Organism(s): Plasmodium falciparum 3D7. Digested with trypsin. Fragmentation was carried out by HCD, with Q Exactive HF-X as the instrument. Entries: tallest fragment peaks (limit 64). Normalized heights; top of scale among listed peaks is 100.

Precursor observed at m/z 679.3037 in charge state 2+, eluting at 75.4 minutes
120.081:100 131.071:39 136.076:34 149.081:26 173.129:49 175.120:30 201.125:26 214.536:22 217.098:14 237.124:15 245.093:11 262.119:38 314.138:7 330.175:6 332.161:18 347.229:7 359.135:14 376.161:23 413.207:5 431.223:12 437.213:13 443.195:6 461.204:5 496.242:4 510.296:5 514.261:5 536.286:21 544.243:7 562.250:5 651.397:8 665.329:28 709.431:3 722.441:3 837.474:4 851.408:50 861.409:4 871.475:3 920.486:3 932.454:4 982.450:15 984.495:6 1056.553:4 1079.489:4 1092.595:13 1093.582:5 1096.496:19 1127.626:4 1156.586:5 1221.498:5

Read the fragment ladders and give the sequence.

A neutral mass of 1356.593 Da follows from the precursor at m/z 679.3037 with charge 2+.

Start at 19.018 (water plus a proton) and follow the y series from the C-terminus:
y1 175.120: +156.102 = R
y3 437.213: +262.093 = possibly D + F, or M + M
y4 536.286: +99.073 = V
y5 665.329: +129.043 = E
y6 851.408: +186.079 = W
y7 982.450: +131.042 = M
y8 1096.496: +114.046 = N
Between the last y ion and the whole peptide (MH+): 261.10 = possibly F + N

From the N-terminus, the b series, with one proton (1.007) as its origin:
b2 262.119: +261.112 = possibly F + N
b3 376.161: +114.042 = N

Reading, N- to C-terminus: <gap 261.112>NMWEV<gap 262.093>R (unresolved stretches are given as masses).

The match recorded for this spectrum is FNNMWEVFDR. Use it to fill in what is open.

- FN: calculated 261.111, observed 261.112
- FD: calculated 262.095, observed 262.093
Total: 1356.592 Da calculated, 1356.593 Da from the precursor.

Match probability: 0.99
Marked peaks: y1+ 175.12; y3+ 437.21; y4+ 536.29; y5+ 665.33; y6+ 851.41; y7+ 982.45; y8+ 1096.50; b2+ 262.12; b3+ 376.16; b2-NH3+ 245.09; b3-NH3+ 359.14; imm F 120.08